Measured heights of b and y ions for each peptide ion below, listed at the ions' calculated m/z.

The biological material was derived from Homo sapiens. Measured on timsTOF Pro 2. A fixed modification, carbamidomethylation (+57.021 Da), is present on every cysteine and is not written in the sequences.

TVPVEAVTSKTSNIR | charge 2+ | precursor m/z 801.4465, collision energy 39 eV
298.176 73 b3
489.278 62 y4
590.326 27 y5
597.324 43 b6
718.421 64 y6
805.453 30 y7
906.500 100 y8
1005.569 29 y9
1076.606 38 y10
1113.615 28 b11
1205.648 69 y11
1304.717 28 y12
1401.770 42 y13
1427.774 38 b14

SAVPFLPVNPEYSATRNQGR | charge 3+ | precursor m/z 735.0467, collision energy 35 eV
258.145 9 b3
474.242 8 y4
502.266 9 b5
526.765 73 y9^2
615.350 32 b6
639.813 49 y11^2
696.834 36 y12^2
746.369 25 y13^2
794.895 64 y14^2
802.428 10 y7
851.437 30 y15^2
889.460 32 y8
924.971 44 y16^2
973.498 100 y17^2
1023.032 25 y18^2
1151.609 39 b11
1278.619 8 y11
1573.790 8 b15

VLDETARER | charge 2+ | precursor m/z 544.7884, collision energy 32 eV
213.160 32 b2
304.162 59 y2
328.187 54 b3
457.229 83 b4
531.300 12 y4
632.347 15 y5
761.390 52 y6
785.415 12 b7
876.417 38 y7
914.458 100 b8
989.501 32 y8

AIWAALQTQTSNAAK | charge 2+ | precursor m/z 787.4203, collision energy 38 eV
371.208 21 b3
403.230 45 y4
442.245 100 b4
490.262 37 y5
513.282 58 b5
591.310 93 y6
626.366 51 b6
719.368 12 y7
754.425 52 b7
820.416 64 y8
855.472 18 b8
948.474 52 y9
1061.559 10 y10
1132.596 53 y11
1203.633 50 y12
1389.712 12 y13

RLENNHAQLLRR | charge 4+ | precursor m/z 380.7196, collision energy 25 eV
270.192 47 b2
331.220 29 y2
343.227 56 y5^2
378.746 100 y6^2
382.694 32 b6^2
399.235 74 b3
444.304 47 y3
447.275 31 y7^2
504.297 18 y8^2
513.278 93 b4
627.321 85 b5
685.447 9 y5
835.417 11 b7

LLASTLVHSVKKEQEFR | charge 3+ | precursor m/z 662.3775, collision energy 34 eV
322.187 11 y2
451.230 83 y3
575.814 27 y9^2
579.289 31 y4
639.401 24 b12^2
644.344 100 y10^2
693.878 29 y11^2
708.331 11 y5
750.420 22 y12^2
800.944 11 y13^2
836.426 14 y6
844.460 33 y14^2
879.979 83 y15^2
936.521 24 y16^2
1063.589 11 y8
1150.621 26 y9
1287.680 29 y10
1386.749 13 y11

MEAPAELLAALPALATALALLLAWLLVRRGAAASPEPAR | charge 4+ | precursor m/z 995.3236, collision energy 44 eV
332.127 100 b3
343.209 20 y3
500.217 38 b5
629.260 50 b6
742.344 43 b7
855.428 41 b8
1080.642 70 y20^2
1116.160 39 y21^2
1172.702 89 y22^2
1238.671 43 y12
1294.263 71 y25^2
1386.324 25 y27^2
1434.850 75 y28^2

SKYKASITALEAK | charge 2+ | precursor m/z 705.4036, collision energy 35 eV
218.150 32 y2
347.193 14 y3
379.198 100 b3
507.293 64 b4
531.314 85 y5
578.330 69 b5
632.361 13 y6
665.362 54 b6
745.445 35 y7
778.446 79 b7
832.477 32 y8
879.493 15 b8
903.515 71 y9
950.531 13 b9
1031.609 53 y10
1063.615 28 b10
1192.657 14 b11
1194.673 31 y11
1263.694 13 b12

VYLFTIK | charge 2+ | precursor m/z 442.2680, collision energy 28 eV
260.197 9 y2
263.139 21 b2
361.245 99 y3
508.313 75 y4
621.397 100 y5
784.460 58 y6

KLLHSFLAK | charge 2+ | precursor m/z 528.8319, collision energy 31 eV
331.234 84 y3
355.270 63 b3
478.302 53 y4
492.329 49 b4
565.334 100 y5
579.361 13 b5
702.393 64 y6
726.430 42 b6
815.477 83 y7
839.514 11 b7
928.561 14 y8

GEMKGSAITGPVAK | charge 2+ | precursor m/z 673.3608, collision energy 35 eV
218.150 44 y2
414.271 52 y4
446.207 28 b4
471.293 28 y5
503.228 26 b5
572.340 63 y6
590.260 24 b6
661.297 14 b7
685.424 15 y7
756.461 14 y8
774.381 8 b8
843.493 15 y9
875.429 6 b9
900.515 100 y10
932.451 26 b10
1028.610 25 y11
1128.572 15 b12
1159.650 17 y12
1199.609 6 b13

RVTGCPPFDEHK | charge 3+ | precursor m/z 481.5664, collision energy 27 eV
284.172 25 y2
357.224 58 b3
413.214 58 y3
414.246 95 b4
435.211 33 y7^2
515.227 72 y8^2
528.241 10 y4
574.277 89 b5
675.310 70 y5
772.362 100 y6
869.415 20 y7
1030.478 12 b9
1159.520 44 b10

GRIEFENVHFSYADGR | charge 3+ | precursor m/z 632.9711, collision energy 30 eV
418.204 43 y4
456.257 13 b4
473.243 55 b8^2
476.717 16 y8^2
541.773 30 b9^2
581.268 83 y5
615.307 57 b10^2
668.300 16 y6
732.367 43 b6
815.368 17 y7
833.386 100 b14^2
952.427 13 y8

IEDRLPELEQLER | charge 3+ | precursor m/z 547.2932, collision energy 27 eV
243.134 12 b2
304.162 49 y2
362.703 12 b6^2
417.246 61 y3
483.766 12 b8^2
514.262 22 b4
545.304 27 y4
548.288 40 b9^2
612.317 41 b10^2
627.346 60 b5
674.347 100 y5
699.373 47 y11^2
724.399 33 b6
763.894 24 y12^2
787.431 11 y6
853.441 27 b7
916.473 13 y7
966.525 80 b8
1013.526 41 y8
1095.568 14 b9
1223.627 14 b10